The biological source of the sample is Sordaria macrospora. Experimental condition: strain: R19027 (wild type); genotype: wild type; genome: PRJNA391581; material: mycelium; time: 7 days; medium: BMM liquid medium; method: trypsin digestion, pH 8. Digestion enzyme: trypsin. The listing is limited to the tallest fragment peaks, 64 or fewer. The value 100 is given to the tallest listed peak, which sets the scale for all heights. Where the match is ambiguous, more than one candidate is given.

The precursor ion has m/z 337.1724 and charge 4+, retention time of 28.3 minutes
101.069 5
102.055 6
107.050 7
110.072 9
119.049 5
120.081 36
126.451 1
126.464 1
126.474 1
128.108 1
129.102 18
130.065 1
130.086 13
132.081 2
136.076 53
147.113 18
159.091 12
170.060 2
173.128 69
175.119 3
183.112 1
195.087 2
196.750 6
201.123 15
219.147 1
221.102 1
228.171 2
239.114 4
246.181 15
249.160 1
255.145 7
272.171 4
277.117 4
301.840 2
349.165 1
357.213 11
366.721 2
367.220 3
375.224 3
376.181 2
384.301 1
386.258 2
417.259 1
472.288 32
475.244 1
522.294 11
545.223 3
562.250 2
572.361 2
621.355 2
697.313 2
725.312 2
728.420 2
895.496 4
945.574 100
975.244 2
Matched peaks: 102.055 (Imm-E) | 110.072 (Imm-H) | 120.081 (Imm-F) | 129.102 (y1-H2O) | 130.086 (y1-NH3) | 136.076 (Imm-Y) | 147.113 (y1) | 159.091 (Imm-W) | 228.171 (y2-H2O) | 246.181 (y2) | 357.213 (y3-H2O) | 375.224 (y3) | 475.244 (int. HTHV) | 522.294 (y4) | 562.250 (int. WHTH) | 621.355 (y5) | 725.312 (b5)
Ranked matches:
#1 YWHTHVFEVK (almost certain, 99%)
Mods: none
Chemical formula: C66H88N16O15
Matched intensity: 41%
Bonds covered: 5 of 9
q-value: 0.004
Source protein: DUF1264-domain-containing protein (SMACR_07746, A0A8S8ZQW5)
Protein positions: 135-144
Neutral mass: 1344.660 Da
Stretches of unproven order: Y1-H5